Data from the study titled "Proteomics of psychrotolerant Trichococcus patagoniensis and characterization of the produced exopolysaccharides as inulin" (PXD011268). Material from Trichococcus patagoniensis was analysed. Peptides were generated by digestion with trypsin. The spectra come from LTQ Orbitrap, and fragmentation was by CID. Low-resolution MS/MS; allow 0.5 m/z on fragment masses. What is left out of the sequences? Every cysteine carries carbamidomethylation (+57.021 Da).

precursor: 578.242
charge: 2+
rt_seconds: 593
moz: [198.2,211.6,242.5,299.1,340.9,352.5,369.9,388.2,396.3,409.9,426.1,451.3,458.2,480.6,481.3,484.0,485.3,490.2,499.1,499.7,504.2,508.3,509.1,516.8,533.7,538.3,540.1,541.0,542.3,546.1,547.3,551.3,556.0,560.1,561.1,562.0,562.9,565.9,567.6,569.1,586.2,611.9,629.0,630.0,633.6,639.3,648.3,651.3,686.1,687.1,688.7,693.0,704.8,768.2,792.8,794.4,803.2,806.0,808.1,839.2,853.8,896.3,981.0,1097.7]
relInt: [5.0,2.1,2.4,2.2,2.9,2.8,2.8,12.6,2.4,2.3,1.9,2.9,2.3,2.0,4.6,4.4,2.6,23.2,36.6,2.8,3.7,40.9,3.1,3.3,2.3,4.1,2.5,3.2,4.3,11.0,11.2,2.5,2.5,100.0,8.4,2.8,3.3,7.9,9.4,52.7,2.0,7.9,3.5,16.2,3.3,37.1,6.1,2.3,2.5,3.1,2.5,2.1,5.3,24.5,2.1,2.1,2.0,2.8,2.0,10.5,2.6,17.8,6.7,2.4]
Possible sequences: {"GTTGAEMGM(ox)ER": "99%"}
Mods: oxidation on M9; Calculated monoisotopic mass: 1154.4696 Da; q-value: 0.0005; Protein: Uridylate kinase (pyrH, A0A2T5IKA7); Protein's organism: Trichococcus patagoniensis
Assigned peaks: y3+ (451.3); y4+ (508.3); y5+ (639.3); y6+ (768.2); y7+ (839.2); y8+ (896.3); b5+ (388.2); b7+ (648.3); b4-H2O+ (299.1); b8-H2O+ (687.1); y4-H2O+ or y9-H2O++ (490.2); y9++ or b6-H2O+ (499.1); prec-H2O++ (569.1)